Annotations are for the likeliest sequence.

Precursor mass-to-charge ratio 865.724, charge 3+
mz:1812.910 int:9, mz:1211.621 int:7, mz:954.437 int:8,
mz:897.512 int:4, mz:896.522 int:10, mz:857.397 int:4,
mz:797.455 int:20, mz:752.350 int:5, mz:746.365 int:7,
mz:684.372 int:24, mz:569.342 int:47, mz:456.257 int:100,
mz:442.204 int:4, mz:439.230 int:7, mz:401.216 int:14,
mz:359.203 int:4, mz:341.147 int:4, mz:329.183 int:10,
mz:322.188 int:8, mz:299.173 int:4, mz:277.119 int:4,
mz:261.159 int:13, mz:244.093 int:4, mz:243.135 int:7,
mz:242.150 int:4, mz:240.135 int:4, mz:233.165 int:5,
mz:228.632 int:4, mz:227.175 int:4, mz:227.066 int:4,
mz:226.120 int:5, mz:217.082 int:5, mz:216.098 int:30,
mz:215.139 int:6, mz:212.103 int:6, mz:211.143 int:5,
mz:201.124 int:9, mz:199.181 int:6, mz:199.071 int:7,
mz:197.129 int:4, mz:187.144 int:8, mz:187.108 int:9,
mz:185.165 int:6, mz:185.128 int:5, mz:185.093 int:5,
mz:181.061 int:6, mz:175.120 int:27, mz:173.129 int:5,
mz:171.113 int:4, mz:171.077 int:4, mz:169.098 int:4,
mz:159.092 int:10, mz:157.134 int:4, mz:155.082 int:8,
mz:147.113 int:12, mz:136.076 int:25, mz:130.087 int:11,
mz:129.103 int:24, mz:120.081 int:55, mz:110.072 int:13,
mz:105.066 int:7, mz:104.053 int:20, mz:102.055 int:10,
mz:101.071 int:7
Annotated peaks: 175.120 -> y1, 359.203 -> y3, 456.257 -> y4, 228.632 -> y4++, 569.342 -> y5, 684.372 -> y6, 797.455 -> y7, 896.522 -> y8, 216.098 -> b2, 329.183 -> b3, 439.230 -> y4-NH3, 199.071 -> b2-NH3, 185.093 -> internal PS, 211.143 -> internal LP, 215.139 -> internal LE-CO, 217.082 -> internal DT, 242.150 -> internal QL, 243.135 -> internal LE, 244.093 -> internal NE, 277.119 -> internal EF, 101.071 -> Q immonium, 102.055 -> E immonium, 104.053 -> M immonium, 120.081 -> F immonium
Candidate sequences: {"SQLEDMNEEFEDTMVIDLPPSR": "90%"}
PTMs: none; Monoisotopic mass: 2594.1516 Da; Bonds covered: 9 of 21; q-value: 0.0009; Species: Homo sapiens; Stretches of unproven order: S1-Q2, E4-M14, P20-S21

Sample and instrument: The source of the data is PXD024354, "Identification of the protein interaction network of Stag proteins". Sample from Homo sapiens. Conditions of this sample: strain: HCT116 RAD21-mAID-mClover OsTIR1; material: chromatin-bound protein immunoprecipitate. Protein cleavage by trypsin. MS used: Q Exactive. Fragments with a clear isotope pattern were recalculated as singly charged ions.